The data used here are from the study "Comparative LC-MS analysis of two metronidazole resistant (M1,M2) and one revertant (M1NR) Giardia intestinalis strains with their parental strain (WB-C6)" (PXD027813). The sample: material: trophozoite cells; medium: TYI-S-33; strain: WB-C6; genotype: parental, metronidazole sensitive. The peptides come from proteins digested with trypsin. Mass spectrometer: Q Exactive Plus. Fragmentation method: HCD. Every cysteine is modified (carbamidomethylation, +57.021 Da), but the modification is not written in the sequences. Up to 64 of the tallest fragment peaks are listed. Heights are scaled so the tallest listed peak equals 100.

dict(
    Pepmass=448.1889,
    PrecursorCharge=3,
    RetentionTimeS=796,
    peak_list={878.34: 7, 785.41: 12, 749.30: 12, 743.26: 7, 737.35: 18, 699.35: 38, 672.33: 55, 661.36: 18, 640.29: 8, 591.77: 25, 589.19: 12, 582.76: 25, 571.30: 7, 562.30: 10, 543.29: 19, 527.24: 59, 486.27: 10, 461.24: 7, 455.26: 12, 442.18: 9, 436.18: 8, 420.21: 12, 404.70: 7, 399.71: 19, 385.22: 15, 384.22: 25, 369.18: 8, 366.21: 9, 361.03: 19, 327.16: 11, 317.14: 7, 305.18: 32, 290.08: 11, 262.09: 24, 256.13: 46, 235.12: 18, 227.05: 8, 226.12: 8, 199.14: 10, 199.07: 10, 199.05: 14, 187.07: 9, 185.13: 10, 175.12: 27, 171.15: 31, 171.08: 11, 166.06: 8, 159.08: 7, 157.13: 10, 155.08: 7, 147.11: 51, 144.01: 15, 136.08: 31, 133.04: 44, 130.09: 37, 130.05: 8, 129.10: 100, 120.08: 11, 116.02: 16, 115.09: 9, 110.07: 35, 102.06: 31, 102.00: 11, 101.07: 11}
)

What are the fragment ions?
  147.11 y1 +K
  305.18 y3 +GT
  420.21 y4 +D
  640.29 y6 +GY
  737.35 y7 +P
  369.18 y7²⁺
  527.24 y9²⁺ +CR
  591.77 y10²⁺ +E
  290.08 b2 +CE
  129.10 y1-H2O
  130.09 y1-NH3
  582.76 y10-H2O²⁺
  589.19 b4-NH3
  743.26 b6-NH3
  133.04 a1
  262.09 a2
  442.18 parent-H2O³⁺
  102.06 imm. E
  136.08 imm. Y

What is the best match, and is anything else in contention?
CECRPGYDGTK
Assignment confidence: 0.99
Not ruled out: -

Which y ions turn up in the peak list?
y1, y3, y4, y6, y7, y9 and y10.